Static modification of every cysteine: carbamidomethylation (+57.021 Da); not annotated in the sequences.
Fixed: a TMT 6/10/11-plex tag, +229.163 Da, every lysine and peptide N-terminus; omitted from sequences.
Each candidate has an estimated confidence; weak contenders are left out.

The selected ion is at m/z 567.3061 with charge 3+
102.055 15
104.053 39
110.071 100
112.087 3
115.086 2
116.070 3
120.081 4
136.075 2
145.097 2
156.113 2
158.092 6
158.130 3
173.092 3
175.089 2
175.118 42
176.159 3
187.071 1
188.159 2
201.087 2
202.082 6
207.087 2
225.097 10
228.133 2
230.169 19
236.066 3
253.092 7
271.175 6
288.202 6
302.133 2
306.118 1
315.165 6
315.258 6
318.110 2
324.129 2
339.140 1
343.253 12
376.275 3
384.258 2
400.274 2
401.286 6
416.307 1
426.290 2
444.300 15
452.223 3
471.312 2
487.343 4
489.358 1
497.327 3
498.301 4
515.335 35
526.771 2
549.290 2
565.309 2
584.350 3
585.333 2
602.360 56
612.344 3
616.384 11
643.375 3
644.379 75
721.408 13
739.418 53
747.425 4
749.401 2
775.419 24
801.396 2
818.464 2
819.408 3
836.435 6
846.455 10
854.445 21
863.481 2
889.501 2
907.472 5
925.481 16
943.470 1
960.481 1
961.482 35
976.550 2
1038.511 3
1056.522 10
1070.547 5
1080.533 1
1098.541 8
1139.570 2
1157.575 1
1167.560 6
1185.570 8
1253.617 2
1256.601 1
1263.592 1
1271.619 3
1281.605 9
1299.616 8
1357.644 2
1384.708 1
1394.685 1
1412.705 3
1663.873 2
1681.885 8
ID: LTAEMADHSNLIR
P(correct): 99%
Molecular formula: C69[13C]4H123N20[15N]O23S; Theoretical neutral mass: 1698.8926 Da; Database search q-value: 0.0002; Protein match: Bardet-Biedl syndrome 2 protein homolog (NEMVEDRAFT_v1g235159, A7S9V7); Position in protein: 592-604
Fragment matches:
| m/z | ion |
|---|---|
| 102.06 | imm(E) |
| 104.05 | imm(M) |
| 110.07 | imm(H) |
| 112.09 | imm(R-17) |
| 145.10 | internal TA-28 |
| 158.09 | y1-17 |
| 173.09 | internal TA |
| 175.12 | y1 |
| 187.07 | internal AD |
| 201.09 | internal AE |
| 202.08 | internal SN |
| 207.09 | internal HS-18 |
| 225.10 | internal HS |
| 228.13 | internal NL |
| 230.17 | intact tag |
| 253.09 | internal DH |
| 271.18 | y2-17 |
| 288.20 | y2 |
| 302.13 | internal TAE |
| 315.17 | internal SNL |
| 315.26 | a1 |
| 318.11 | internal MAD |
| 324.13 | internal ADH |
| 339.14 | internal HSN |
| 343.25 | b1 |
| 384.26 | y3-17 |
| 401.29 | y3 |
| 416.31 | a2 |
| 426.29 | b2-18 |
| 444.30 | b2 |
| 452.22 | internal HSNL |
| 487.34 | a3 |
| 497.33 | b3-18 |
| 498.30 | y4-17 |
| 515.34 | b3 |
| 584.35 | y5-18 |
| 585.33 | y5-17 |
| 602.36 | y5 |
| 616.38 | a4 |
| 644.38 | b4 |
| 721.41 | y6-18 |
| 739.42 | y6 |
| 747.43 | a5 |
| 775.42 | b5 |
| 818.46 | a6 |
| 836.44 | y7-18 |
| 846.46 | b6 |
| 854.45 | y7 |
| 907.47 | y8-18 |
| 925.48 | y8 |
| 943.47 | b7-18 |
| 961.48 | b7 |
| 1038.51 | y9-18 |
| 1056.52 | y9 |
| 1070.55 | a8 |
| 1080.53 | b8-18 |
| 1098.54 | b8 |
| 1157.58 | a9 |
| 1167.56 | b9-18 |
| 1185.57 | b9 |
| 1256.60 | y11 |
| 1271.62 | a10 |
| 1281.61 | b10-18 |
| 1299.62 | b10 |
| 1357.64 | y12 |
| 1384.71 | a11 |
| 1394.69 | b11-18 |
| 1412.71 | b11 |

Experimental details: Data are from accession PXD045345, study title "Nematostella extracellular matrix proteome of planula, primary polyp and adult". The sample analysed here came from Nematostella vectensis. Experimental condition: material: decellularized mesoglea (extracellular matrix). The proteins were cleaved with trypsin. Analysis was carried out on Q Exactive.